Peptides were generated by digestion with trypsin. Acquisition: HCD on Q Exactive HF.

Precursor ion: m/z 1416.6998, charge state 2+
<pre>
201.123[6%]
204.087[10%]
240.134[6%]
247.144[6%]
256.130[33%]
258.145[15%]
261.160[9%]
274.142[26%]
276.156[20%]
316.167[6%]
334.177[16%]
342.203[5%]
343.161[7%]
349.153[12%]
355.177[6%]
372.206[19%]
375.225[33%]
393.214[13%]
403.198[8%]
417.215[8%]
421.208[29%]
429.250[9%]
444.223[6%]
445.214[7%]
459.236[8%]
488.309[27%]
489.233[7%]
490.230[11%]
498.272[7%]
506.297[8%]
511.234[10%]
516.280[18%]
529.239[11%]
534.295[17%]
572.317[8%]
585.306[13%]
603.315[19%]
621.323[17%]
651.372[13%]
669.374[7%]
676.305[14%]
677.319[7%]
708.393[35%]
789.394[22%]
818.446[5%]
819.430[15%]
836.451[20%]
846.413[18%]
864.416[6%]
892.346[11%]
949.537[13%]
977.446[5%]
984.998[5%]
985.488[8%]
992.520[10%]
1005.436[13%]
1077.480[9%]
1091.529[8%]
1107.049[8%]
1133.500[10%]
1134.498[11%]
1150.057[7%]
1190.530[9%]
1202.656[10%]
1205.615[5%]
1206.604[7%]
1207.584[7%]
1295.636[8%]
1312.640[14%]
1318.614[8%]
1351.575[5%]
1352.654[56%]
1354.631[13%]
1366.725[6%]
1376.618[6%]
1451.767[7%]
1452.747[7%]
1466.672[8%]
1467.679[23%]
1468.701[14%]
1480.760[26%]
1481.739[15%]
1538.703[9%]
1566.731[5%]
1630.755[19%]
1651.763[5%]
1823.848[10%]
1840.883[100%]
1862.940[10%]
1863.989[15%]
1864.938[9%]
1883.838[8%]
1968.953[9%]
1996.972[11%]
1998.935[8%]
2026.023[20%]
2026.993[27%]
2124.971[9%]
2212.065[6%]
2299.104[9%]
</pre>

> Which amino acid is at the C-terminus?
Lysine [K].

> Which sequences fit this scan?
SSVFLSWGKPIYDGGC[+57.0215]EIQGYIVEK
Match confidence: almost certain

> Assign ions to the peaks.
[(201.12, "LS internal"), (247.14, "VF internal"), (256.13, "b3-H2O"), (258.15, "y2-H2O"), (261.16, "FL internal"), (274.14, "b3"), (276.16, "y2"), (316.17, "SVF-H2O internal"), (334.18, "SVF internal"), (342.20, "IVE internal"), (349.15, "QGY internal"), (372.21, "WGK internal"), (375.23, "y3"), (393.21, "a4"), (403.20, "b4-H2O"), (421.21, "b4"), (444.22, "LSWG internal"), (459.24, "SWGK internal"), (488.31, "y4"), (489.23, "PIYD internal"), (506.30, "a5"), (516.28, "b5-H2O"), (534.30, "b5"), (603.32, "b6-H2O"), (621.32, "b6"), (651.37, "y5"), (708.39, "y6"), (789.39, "b7-H2O"), (818.45, "y7-H2O"), (819.43, "y7-NH3"), (836.45, "y7"), (846.41, "b8-H2O"), (864.42, "b8"), (949.54, "y8"), (985.00, "y17++"), (992.52, "b9"), (1091.53, "b20++"), (1150.06, "y20++"), (1202.66, "b11"), (1206.60, "y21++"), (1295.64, "y11"), (1352.65, "y12"), (1452.75, "a13"), (1467.68, "y13"), (1480.76, "b13"), (1630.76, "y14"), (1823.85, "y16-NH3"), (1840.88, "y16"), (1883.84, "b17"), (1968.95, "y17"), (1996.97, "b18"), (2026.02, "y18"), (2212.07, "y19"), (2299.10, "y20")]

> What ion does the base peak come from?
m/z 1840.883, ion y16, the last 16 residues (PIYDGGCEIQGYIVEK), charge 1+.

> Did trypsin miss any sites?
No, none.